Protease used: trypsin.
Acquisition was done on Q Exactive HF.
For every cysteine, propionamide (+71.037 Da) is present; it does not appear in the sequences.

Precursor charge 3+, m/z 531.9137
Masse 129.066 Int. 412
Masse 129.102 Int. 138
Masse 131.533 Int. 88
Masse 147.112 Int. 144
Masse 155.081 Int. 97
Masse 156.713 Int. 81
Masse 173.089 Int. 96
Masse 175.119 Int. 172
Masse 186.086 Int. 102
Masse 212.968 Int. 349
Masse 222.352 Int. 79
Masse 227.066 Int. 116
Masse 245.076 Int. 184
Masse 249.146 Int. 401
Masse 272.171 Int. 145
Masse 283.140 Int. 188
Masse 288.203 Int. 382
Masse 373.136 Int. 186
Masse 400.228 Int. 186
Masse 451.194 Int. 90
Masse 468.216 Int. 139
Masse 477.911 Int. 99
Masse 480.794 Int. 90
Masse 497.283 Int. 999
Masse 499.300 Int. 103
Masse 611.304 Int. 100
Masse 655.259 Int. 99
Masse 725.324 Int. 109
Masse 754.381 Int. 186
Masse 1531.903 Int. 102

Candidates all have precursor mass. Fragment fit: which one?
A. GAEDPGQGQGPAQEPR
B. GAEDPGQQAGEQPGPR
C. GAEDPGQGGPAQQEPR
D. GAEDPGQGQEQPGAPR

D, which is GAEDPGQGQEQPGAPR. Count of matched b and y ions: 7 for A, 6 for B, 6 for C and 10 for D.

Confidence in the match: 0.99
Peaks accounted for: [(129.066, "b2"), (155.081, "int(PG)"), (175.119, "y1"), (186.086, "int(GQ)"), (227.066, "int(ED-H2O)"), (245.076, "int(ED)"), (249.146, "y5(2+)"), (272.171, "y2"), (283.140, "int(PGQ)"), (373.136, "b4"), (400.228, "y4"), (497.283, "y5"), (611.304, "y12(2+)"), (655.259, "b7"), (754.381, "y7")]